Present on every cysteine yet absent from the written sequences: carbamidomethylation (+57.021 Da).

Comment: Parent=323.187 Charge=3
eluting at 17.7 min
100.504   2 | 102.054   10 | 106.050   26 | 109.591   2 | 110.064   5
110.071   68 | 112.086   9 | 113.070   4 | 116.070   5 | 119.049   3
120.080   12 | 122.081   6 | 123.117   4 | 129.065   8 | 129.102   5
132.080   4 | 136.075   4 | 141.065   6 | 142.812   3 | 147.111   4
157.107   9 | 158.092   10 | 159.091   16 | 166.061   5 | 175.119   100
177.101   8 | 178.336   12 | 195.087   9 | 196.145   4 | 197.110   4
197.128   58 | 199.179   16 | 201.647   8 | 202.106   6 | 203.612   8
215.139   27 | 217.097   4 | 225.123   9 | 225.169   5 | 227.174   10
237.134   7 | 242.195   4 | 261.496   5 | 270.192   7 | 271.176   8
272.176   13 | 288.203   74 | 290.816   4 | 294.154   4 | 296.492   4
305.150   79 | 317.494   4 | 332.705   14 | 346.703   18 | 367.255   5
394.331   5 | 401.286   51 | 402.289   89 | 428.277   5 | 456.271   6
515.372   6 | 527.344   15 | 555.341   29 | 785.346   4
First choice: RLWVHGLS [more likely than not]
Peak assignments:
106.050	y1+
270.192	b2+
456.271	b3+
555.341	b4+
346.703	b5++
242.195	a2+
428.277	a3+
527.344	a4+
110.071	H immonium
112.086	R-NH3 immonium
159.091	W immonium

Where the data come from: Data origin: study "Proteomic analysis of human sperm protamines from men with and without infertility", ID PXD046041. Species sampled: Homo sapiens. Experimental condition: material: sperm; extract: acid-extracted protamines, gel bands of protamine 1 and 2. The protease used was trypsin. The peptides were measured on Orbitrap Fusion Lumos.